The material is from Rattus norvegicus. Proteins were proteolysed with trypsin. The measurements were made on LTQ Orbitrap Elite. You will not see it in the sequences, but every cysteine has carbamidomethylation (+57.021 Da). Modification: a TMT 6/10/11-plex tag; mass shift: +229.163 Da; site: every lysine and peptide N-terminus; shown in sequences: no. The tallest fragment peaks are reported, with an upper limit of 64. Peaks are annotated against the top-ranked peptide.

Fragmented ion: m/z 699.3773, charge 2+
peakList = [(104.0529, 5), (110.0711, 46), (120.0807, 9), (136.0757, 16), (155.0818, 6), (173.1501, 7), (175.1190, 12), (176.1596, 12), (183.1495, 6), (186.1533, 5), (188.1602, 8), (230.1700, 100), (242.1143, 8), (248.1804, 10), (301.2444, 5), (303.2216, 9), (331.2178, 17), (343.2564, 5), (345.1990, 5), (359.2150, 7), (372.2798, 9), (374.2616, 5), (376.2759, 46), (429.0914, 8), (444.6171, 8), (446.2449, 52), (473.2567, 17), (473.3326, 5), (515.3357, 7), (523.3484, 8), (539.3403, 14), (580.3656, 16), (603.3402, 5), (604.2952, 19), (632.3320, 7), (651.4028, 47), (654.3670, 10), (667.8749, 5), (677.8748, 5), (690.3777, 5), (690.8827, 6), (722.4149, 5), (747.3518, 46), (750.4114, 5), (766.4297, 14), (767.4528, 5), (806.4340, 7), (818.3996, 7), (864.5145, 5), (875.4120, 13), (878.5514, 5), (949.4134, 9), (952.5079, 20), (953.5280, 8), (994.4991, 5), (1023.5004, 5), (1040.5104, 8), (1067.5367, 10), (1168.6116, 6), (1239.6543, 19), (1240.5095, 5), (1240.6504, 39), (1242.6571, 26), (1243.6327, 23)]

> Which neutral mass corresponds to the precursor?
That works out to 1396.740 Da: (m/z − 1.00728) × 2.

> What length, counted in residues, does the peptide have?
Peptide length = 8 residues.

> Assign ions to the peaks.
376.2759 [y1 +K]; 523.3484 [y2 +F]; 580.3656 [y3 +G]; 651.4028 [y4 +A]; 766.4297 [y5 +D]; 952.5079 [y6 +W]; 1067.5367 [y7 +D]; 331.2178 [b1 +T]; 446.2449 [b2 +D]; 747.3518 [b4 +WD]; 875.4120 [b6 +AG]; 303.2216 [a1]; 690.3777 [parent-H2O++]; 120.0807 [F immonium]; 230.1700 [intact tag]; 690.8827 [parent-H2O++ 13C]

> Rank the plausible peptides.
TDWDAGFK [confident, 99%]

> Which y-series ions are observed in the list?
y1, y2, y3, y4, y5, y6 and y7.

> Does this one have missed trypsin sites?
Missed sites: 0.